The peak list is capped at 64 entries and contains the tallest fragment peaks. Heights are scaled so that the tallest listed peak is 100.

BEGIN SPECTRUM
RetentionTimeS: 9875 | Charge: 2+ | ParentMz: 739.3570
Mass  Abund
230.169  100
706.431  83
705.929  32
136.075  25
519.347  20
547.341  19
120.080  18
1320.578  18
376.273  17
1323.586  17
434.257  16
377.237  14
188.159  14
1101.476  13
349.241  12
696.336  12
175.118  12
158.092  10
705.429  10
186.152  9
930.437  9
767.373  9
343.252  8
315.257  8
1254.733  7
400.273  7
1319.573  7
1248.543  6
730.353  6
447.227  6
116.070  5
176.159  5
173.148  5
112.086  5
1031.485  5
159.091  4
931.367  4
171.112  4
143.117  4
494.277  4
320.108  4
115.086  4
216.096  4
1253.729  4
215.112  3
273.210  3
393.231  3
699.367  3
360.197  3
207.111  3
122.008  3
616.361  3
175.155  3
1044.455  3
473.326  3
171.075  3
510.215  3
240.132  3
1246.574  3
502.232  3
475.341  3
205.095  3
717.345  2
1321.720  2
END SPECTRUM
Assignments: y1 at 175.118, y3 at 360.197, y4 at 447.227, y8 at 931.367, y9 at 1044.455, y10 at 1101.476, b1 at 377.237, b2 at 434.257, b3 at 547.341, b4 at 696.336, b5 at 767.373, b6 at 930.437, b7 at 1031.485, b9 at 1246.574, y1-NH3 at 158.092, y2-NH3 at 215.112, a1 at 349.241, a3 at 519.347, precursor-H2O++ at 730.353, internal GLC[Methylthio] at 320.108, immonium R-NH3 at 112.086, immonium F at 120.080, immonium Y at 136.075, cleaved tag at 230.169
Top candidate: [TMT6plex]-FGLC[Methylthio]AYTSQGR, 0.99
Mods: a TMT 6/10/11-plex tag on the N-terminus and methylthio (MMTS) blocking on C4; Elemental formula: C61[13C]4H101N16[15N]O18S2; Precursor mass error: -4.2 ppm; Bonds covered: 10 of 10; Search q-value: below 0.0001; Residues the ladder does not order: none

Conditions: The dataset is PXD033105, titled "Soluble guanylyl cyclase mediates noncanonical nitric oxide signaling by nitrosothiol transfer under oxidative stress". The study's record names Mus musculus and Rattus norvegicus. Proteolysis was carried out with trypsin. Tandem mass spectra were obtained on Q Exactive HF.